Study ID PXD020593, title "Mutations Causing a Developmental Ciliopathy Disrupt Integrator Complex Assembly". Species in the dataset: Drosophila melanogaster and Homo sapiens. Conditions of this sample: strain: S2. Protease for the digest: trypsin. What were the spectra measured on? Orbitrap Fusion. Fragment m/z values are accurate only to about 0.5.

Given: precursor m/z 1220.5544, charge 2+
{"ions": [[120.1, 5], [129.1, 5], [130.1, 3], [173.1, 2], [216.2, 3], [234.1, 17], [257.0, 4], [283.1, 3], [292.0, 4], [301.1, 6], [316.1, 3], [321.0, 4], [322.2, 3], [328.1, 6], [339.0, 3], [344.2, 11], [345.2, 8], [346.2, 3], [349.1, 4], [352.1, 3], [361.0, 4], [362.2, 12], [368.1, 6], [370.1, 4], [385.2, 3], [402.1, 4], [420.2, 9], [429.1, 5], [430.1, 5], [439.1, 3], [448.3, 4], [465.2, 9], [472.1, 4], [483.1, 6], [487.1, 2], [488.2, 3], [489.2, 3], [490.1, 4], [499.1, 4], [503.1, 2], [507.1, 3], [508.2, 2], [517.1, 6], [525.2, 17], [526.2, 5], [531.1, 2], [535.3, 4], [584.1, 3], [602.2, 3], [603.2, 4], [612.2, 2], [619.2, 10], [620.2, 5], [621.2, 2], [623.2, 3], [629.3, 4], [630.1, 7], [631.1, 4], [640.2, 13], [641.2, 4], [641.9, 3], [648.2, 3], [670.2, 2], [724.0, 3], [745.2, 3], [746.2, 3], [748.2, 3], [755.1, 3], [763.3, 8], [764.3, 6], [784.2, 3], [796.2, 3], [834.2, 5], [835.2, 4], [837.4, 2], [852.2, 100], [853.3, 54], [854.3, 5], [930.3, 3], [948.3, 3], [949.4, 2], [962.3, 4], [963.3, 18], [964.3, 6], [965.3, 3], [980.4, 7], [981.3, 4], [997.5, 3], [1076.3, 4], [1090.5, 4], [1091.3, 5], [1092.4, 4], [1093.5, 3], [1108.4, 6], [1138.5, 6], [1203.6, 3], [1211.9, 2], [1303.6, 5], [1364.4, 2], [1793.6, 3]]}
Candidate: VGSGFSIDGQQQQQQPDDYQSK, probability 0.99
Mods: none; Formula: C102H154N30O40; Calculated monoisotopic mass: 2439.0939 Da; Explained intensity: 56%; Bond coverage: 13 of 21; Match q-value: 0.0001; Protein match: Protein lingerer (lig, Q86S05); Location: 620-641; Organism: Drosophila melanogaster; Order taken from the database: V1-G4, F5-S6, G9-Q10, S21-K22
Assignments:
mz,ion
120.1,Imm-F
234.1,y2
283.1,b4-H2O
301.1,b4
344.2,y3-H2O
362.2,y3
420.2,a5
517.1,b6-H2O
525.2,y4
526.2,y4 iso1
535.3,b6
623.2,y5-NH3
640.2,y5
641.2,y5 iso1
648.2,b7
745.2,b8-H2O
755.1,y6
763.3,b8
852.2,y7
853.3,y7 iso1
930.3,b10-H2O
948.3,b10
949.4,b10 iso1
962.3,y8-H2O
963.3,y8-NH3
964.3,y8-NH3 iso1
980.4,y8
981.3,y8 iso1
1091.3,y9-NH3
1092.4,y9-NH3 iso1
1108.4,y9